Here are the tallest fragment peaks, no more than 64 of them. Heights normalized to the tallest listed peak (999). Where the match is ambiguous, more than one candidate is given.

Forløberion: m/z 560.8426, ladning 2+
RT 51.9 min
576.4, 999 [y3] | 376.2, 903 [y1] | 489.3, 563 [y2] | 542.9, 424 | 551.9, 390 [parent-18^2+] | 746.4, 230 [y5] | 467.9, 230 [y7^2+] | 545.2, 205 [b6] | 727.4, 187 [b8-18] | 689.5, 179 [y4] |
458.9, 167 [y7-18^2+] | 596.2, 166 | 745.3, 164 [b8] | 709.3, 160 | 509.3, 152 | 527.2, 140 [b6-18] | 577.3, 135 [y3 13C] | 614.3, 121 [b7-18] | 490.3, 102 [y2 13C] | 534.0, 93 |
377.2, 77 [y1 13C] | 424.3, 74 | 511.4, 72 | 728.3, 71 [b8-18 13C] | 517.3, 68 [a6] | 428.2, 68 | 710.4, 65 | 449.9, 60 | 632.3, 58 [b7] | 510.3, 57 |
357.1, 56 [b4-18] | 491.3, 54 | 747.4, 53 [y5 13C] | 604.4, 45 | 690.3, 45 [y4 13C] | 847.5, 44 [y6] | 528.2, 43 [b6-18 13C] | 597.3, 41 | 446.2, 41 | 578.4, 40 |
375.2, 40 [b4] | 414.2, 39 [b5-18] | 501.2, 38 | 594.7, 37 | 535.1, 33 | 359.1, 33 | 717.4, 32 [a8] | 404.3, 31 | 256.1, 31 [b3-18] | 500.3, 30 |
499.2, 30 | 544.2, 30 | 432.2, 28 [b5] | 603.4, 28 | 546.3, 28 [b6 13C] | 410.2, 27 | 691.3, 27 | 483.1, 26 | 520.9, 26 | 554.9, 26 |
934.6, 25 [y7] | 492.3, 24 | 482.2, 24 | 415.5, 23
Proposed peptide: VSSTGLSLK[TMT6plex]
Assignment confidence: 0.99
Formula: C46[13C]4H90N11[15N]O16; Monoisotopic mass: 1119.6702 Da; Precursor mass error: +0.4 ppm; Explained intensity: 72%; Backbone bonds with an ion: 7 of 8; Protein's organism: Homo sapiens; Neutral mass: 1119.671 Da

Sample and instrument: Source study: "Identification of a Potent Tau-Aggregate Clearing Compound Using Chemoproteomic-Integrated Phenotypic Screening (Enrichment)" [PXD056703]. The material is from Homo sapiens. Chemoproteomic target identification for a tau-aggregate clearing compound: SH-SY5Y cells were treated with photoaffinity/alkyne probe compounds with or without excess competitor compound, and probe-labelled proteins were enriched and quantified by TMT multiplexing. The study aims to find the protein targets (e.g. ER thioredoxin-domain proteins) that mediate tau aggregate clearance. Live SH-SY5Y cells treated with probe (5 µM) ± competitor (25 µM) 30 min; lysis, CuAAC click to biotin-azide, MeOH/CHCl3 precipitation, reduction/alkylation, streptavidin enrichment, on-bead trypsin digestion, TMT labelling, fractionation; Orbitrap Fusion Lumos. Sample conditions: strain: SH-SY5Y; material: cell lysate; extract: streptavidin enrichment of probe-labelled proteins. Enzymatic digestion was performed using trypsin. Peptides were fragmented with CID and the spectra were recorded on Orbitrap Fusion Lumos. Expect fragment mass errors of up to 0.5 m/z.